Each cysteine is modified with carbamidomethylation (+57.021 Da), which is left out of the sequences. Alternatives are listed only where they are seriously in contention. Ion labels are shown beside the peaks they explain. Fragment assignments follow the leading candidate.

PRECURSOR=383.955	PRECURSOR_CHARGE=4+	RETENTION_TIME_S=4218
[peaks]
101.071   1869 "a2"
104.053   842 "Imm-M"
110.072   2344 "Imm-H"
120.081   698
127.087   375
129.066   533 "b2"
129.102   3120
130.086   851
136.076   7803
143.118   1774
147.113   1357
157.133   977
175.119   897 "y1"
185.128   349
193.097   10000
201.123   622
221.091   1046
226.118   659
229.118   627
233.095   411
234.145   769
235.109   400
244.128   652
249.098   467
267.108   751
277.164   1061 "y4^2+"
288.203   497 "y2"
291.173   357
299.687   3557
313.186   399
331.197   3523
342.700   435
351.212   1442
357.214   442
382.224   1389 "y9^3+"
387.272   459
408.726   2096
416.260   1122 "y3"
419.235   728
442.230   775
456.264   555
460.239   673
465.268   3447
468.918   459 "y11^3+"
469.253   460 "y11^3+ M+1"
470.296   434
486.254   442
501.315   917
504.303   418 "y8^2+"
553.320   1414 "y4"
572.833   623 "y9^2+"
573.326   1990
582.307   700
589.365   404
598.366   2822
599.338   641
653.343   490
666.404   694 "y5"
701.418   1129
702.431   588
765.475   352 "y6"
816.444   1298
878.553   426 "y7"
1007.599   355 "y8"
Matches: {"GAMEHELVLHQLR": "confident"}
Modifications: none | Chemical formula: C66H109N21O19S | Explained intensity: 20% | Bond coverage: 10 of 12 | Neutral mass: 1531.791 Da

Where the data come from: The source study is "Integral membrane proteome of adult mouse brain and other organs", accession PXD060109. Sample: Mus musculus. Recorded for this sample: genotype: wild type; material: skeletal muscle; extract: integral membrane fraction (carbonate-extracted); time: adult. The proteins had been digested by trypsin.